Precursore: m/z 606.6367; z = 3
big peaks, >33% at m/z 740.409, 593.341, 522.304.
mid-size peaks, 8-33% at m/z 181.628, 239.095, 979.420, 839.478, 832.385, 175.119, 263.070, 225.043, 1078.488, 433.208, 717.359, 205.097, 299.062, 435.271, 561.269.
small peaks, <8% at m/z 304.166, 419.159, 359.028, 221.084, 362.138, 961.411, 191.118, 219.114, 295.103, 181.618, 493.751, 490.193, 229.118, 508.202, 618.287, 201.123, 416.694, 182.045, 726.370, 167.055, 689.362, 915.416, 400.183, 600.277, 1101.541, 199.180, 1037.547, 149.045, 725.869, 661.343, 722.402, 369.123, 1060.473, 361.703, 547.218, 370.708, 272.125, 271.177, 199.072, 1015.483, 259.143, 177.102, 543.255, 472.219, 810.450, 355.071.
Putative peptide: FGVEQGVDM[Oxidation]VFASFIR - high
Chemical formula: C83H124N20O24S
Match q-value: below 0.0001
Neutral mass: 1816.888 Da
Annotation:
y1	175.12
y3	435.27
y4	522.30
y5	593.34
y6	740.41
y6²⁺	370.71
y7	839.48
y9	1101.54
b2	205.10
b3	304.17
b4	433.21
b5	561.27
b6	618.29
b7	717.36
b8	832.39
b9	979.42
b10	1078.49
y2-NH3	271.18
y6-H2O	722.40
y6-H2O²⁺	361.70
y9-CH4SO	1037.55
b5-H2O	543.26
b6-H2O	600.28
b9-CH4SO	915.42
b9-H2O	961.41
b10-H2O	1060.47
a2	177.10
a7	689.36
int FA-CO	191.12
int VE-CO	201.12
int FA	219.11
int VE	229.12
int DM[Oxidation]	263.07
int GVD	272.13
int VDM[Oxidation]	362.14
int QGVD	400.18
int GVDM[Oxidation]	419.16

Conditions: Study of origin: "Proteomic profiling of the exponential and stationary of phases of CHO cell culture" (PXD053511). This one is from Cricetulus griseus. The sample: strain: CHO-K1GS (non-antibody producing); material: cell pellet; medium: CD FortiCHO with 4 mM L-glutamine; treatment: cycloheximide before harvest; dose: 100 µg/ml for 5 min; time: 96 h (exponential phase). Cleavage enzyme: trypsin. For these measurements the instrument was Orbitrap Eclipse and fragmentation was done by HCD.